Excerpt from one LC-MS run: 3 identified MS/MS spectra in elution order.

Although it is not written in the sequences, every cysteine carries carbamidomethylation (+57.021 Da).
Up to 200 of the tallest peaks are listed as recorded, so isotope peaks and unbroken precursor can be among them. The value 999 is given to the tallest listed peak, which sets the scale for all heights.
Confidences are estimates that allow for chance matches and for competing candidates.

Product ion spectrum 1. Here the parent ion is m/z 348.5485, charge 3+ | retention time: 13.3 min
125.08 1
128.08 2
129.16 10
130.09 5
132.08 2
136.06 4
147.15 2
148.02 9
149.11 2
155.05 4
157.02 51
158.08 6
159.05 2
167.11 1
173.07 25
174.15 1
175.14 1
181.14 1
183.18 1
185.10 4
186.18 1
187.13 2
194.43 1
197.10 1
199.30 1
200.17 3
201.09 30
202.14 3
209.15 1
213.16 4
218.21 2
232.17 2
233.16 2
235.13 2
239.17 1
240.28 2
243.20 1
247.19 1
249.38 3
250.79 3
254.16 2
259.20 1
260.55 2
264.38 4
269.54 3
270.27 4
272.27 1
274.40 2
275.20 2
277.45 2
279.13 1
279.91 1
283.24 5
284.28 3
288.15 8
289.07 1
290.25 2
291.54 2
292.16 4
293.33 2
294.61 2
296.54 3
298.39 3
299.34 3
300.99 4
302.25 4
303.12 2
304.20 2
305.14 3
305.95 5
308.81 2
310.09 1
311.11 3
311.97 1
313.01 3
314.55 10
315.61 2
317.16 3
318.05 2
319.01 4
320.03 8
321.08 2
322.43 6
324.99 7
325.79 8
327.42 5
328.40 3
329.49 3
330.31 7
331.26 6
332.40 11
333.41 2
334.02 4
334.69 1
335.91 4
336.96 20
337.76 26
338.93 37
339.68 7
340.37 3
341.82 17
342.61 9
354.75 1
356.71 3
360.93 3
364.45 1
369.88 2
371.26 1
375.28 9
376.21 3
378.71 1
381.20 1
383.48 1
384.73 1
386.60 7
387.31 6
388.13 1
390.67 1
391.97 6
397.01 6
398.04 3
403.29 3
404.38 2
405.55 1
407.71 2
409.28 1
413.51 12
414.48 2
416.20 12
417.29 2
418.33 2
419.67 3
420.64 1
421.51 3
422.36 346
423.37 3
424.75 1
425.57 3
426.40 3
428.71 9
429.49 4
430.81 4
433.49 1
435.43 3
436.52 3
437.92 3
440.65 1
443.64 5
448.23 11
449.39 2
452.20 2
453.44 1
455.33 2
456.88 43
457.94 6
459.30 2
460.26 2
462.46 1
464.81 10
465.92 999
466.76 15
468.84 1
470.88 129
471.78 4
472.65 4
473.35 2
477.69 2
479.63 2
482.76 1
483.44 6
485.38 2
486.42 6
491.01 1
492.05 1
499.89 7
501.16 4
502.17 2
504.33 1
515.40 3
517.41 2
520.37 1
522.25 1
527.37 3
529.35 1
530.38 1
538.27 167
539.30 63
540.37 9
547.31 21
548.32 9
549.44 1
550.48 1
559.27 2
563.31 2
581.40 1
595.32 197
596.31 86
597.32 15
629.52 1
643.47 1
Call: ISARVTQIR (prob. 0.90)
Formula: C44H82N16O13; Order taken from the database: A3-R9
Fragment matches:
m/z 422.36: y7++
m/z 465.92: y8++
m/z 201.09: b2
m/z 157.02: y1-H2O
m/z 456.88: y8-H2O++
m/z 173.07: a2

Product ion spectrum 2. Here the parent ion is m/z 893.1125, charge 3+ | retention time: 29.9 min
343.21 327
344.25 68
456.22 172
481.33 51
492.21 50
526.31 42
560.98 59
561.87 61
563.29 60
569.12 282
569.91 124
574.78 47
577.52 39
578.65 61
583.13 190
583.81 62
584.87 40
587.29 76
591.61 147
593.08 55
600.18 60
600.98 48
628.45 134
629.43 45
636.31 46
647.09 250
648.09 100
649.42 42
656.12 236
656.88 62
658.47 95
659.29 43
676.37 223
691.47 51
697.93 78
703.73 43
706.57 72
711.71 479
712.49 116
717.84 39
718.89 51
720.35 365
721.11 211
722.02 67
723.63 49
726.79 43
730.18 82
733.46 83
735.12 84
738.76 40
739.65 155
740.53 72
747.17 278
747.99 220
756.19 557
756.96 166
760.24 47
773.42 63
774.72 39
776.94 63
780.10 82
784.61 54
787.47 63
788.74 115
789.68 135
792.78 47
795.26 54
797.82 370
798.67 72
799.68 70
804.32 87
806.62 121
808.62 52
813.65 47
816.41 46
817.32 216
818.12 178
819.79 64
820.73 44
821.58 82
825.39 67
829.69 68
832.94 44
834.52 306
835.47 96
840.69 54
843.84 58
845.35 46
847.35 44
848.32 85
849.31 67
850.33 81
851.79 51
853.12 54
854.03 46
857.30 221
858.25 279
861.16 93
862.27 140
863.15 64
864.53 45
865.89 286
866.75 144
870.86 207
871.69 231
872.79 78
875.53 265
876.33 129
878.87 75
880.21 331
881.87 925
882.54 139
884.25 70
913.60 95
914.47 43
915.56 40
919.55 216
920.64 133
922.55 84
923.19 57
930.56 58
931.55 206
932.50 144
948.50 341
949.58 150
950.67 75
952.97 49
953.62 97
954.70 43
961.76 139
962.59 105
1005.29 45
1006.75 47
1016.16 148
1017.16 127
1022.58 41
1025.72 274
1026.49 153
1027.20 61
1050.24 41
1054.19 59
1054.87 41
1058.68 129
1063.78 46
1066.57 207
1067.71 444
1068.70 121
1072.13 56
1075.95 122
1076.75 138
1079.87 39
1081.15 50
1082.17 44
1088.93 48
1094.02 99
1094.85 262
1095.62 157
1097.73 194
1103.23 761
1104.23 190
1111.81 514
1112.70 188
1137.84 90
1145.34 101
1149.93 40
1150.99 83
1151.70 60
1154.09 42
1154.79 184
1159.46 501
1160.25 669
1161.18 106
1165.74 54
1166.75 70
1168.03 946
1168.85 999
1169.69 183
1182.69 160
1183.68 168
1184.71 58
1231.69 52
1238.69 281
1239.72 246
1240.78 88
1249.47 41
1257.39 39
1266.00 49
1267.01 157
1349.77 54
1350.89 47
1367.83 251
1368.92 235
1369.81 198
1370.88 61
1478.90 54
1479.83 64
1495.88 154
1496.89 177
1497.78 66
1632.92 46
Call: QSLRYGENPHQEATFYQTALPVK (prob. 0.99)
Formula: C120H181N33O37; Order taken from the database: Q1-E7, P21-K23
Fragment matches:
m/z 343.21: y3
m/z 456.22: y4
m/z 628.45: y6
m/z 919.55: y8
m/z 1066.57: y9
m/z 1238.69: y11
m/z 1367.83: y12
m/z 1495.88: y13
m/z 1632.92: y14
m/z 865.89: y15++
m/z 922.55: y16++
m/z 834.52: b7
m/z 948.50: b8
m/z 1182.69: b10
m/z 656.12: b11++
m/z 720.35: b12++
m/z 756.19: b13++
m/z 806.62: b14++
m/z 880.21: b15++
m/z 961.76: b16++
m/z 1025.72: b17++
m/z 1075.95: b18++
m/z 1111.81: b19++
m/z 1168.03: b20++
m/z 817.32: y14++ or b7-NH3
m/z 629.43: y6 M+1
m/z 835.47: b7 M+1
m/z 920.64: y8 M+1
m/z 949.58: b8 M+1
m/z 1239.72: y11 M+1
m/z 1368.92: y12 M+1
m/z 1496.89: y13 M+1

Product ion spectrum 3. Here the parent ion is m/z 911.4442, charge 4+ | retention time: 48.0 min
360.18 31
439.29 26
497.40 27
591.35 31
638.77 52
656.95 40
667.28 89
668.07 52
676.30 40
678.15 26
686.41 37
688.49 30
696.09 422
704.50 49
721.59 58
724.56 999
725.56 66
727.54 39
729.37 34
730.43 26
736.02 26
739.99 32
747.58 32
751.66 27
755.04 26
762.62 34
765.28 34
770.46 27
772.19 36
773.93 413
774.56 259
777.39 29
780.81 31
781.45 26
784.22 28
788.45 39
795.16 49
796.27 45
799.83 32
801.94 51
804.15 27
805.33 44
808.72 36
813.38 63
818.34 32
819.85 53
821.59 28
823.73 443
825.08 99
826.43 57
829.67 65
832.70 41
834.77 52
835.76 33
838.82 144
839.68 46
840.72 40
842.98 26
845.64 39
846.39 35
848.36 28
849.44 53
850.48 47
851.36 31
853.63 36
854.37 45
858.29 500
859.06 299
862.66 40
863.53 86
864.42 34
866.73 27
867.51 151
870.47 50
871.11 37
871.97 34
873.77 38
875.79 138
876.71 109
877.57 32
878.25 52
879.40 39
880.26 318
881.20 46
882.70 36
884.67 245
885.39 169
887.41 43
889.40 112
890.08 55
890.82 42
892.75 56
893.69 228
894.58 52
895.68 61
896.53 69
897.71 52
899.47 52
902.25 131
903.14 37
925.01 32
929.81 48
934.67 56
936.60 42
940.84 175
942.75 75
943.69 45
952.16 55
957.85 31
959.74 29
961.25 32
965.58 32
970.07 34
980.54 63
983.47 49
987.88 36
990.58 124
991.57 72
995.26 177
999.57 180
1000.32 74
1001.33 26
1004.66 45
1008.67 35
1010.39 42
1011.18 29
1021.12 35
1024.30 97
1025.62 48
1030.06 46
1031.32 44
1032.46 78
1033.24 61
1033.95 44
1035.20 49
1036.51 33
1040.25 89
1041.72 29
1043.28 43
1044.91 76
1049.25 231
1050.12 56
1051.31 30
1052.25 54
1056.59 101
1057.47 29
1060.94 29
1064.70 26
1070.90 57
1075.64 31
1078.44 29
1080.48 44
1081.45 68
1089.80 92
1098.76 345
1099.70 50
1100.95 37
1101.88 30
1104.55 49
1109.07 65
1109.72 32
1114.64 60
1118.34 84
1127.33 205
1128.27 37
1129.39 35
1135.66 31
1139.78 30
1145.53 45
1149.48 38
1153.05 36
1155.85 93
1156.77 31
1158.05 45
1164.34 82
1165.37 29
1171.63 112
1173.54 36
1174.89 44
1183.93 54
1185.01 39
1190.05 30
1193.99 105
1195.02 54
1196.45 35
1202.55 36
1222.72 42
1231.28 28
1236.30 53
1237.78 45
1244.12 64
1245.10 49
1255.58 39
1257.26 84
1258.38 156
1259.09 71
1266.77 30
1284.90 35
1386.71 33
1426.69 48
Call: MGSGTDASEFADKEPFDVLVVGGGPAGASAAIYTARK (prob. 0.98)
Formula: C159H248N42O54S; Order taken from the database: G2-F10, A11-V18, G24-A28, S29-K37
Fragment matches:
m/z 980.54: y9
m/z 667.28: y14++
m/z 696.09: y15++
m/z 724.56: y16++
m/z 773.93: y17++
m/z 823.73: y18++
m/z 880.26: y19++
m/z 1171.63: y36+++
m/z 983.47: b10
m/z 999.57: b19++
m/z 1049.25: b20++
m/z 1098.76: b21++
m/z 1127.33: b22++
m/z 1155.85: b23++
m/z 990.58: b19-H2O++
m/z 1040.25: b20-H2O++
m/z 1089.80: b21-H2O++
m/z 893.69: y8 or b17++

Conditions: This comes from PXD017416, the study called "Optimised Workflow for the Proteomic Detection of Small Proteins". Derived from Bacillus subtilis subsp. subtilis str. 168. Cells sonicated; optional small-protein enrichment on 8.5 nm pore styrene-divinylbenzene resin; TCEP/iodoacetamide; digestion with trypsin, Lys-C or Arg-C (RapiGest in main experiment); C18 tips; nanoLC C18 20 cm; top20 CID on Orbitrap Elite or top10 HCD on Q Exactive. Conditions of this sample: strain: 168 trp+; material: cells (intracellular proteins); extract: Lys-C digest; method: LTQ Orbitrap Elite, CID. The digestion used trypsin. Peptides were fragmented with CID. Fragment m/z values are accurate only to about 0.5.